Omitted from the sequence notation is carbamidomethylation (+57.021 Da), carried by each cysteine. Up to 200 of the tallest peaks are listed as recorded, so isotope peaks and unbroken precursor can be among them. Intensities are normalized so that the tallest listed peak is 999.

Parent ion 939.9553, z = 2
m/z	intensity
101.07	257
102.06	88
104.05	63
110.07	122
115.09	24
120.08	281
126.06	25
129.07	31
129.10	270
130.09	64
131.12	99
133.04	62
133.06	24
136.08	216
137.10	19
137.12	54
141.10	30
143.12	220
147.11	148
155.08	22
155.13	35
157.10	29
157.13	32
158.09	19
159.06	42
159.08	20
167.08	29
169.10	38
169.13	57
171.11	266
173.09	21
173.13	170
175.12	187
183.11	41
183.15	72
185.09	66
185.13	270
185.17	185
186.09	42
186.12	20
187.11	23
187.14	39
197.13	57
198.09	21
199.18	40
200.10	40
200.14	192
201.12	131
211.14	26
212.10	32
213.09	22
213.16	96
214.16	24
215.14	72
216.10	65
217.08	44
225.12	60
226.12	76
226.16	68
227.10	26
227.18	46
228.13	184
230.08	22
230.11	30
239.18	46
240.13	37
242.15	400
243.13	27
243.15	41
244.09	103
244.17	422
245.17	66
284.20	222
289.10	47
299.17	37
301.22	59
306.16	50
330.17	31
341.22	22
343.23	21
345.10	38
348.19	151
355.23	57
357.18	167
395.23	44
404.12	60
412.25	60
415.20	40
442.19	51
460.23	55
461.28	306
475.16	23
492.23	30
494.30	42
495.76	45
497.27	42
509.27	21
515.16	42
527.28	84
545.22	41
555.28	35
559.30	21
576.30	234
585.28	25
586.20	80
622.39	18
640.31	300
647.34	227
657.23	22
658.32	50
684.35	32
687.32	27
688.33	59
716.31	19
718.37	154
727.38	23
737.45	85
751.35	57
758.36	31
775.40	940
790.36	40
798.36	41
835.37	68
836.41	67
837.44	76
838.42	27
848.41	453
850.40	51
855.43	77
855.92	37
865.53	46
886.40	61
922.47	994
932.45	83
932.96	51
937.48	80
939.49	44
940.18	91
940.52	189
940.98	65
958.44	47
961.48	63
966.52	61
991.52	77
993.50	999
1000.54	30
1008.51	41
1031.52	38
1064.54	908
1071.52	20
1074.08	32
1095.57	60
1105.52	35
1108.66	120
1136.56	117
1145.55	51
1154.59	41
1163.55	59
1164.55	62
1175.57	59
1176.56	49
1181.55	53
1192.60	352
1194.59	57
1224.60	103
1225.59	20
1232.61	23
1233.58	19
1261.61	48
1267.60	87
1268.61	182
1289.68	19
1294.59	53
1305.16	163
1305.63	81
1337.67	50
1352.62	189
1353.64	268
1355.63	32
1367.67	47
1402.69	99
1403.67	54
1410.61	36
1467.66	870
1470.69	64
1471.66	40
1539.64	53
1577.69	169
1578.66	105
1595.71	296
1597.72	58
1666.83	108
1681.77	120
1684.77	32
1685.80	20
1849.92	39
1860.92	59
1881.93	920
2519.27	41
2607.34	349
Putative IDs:
- GLLQDCQAAFGAADLYR(+10.01) (almost certain)
Modified residues: a heavy SILAC label on R17
Monoisotopic mass: 1877.8970 Da
Precursor error: -0.5 ppm
Intensity explained: 48%
Measured neutral mass: 1877.896 Da
Assigned peaks:
* 101.07 = imm(Q)
* 120.08 = imm(F)
* 129.07 = internal GA
* 133.04 = imm(C(cam))
* 136.08 = imm(Y)
* 143.12 = a2
* 171.11 = b2
* 185.13 = y1
* 199.18 = internal LL-CO
* 200.10 = internal QA
* 214.16 = internal LQ-CO
* 216.10 = internal QD-CO
* 227.18 = internal LL
* 242.15 = internal LQ
* 243.15 = internal LQ 13C
* 244.09 = internal QD
* 284.20 = b3
* 289.10 = internal CQ
* 348.19 = y2
* 355.23 = internal LLQ
* 357.18 = internal LQD
* 395.23 = b4-NH3
* 404.12 = internal QDC
* 412.25 = b4
* 461.28 = y3
* 475.16 = internal DCQA
* 509.27 = b5-H2O
* 527.28 = b5
* 576.30 = y4
* 647.34 = y5
* 687.32 = b6
* 718.37 = y6
* 758.36 = y7-NH3
* 775.40 = y7
* 798.36 = y14²⁺
* 886.40 = b8
* 922.47 = y8
* 993.50 = y9
* 1064.54 = y10
* 1175.57 = y11-NH3
* 1192.60 = y11
* 1352.62 = y12
* 1353.64 = y12 13C
* 1467.66 = y13
* 1577.69 = y14-H2O
* 1595.71 = y14

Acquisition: The sample was taken from Gallus gallus. Experimental condition: material: mitotic chromosome scaffold; silac mix: SMC2 on versus SMC2 off. Digestion of the proteins employed trypsin. Recorded on LTQ Orbitrap Velos.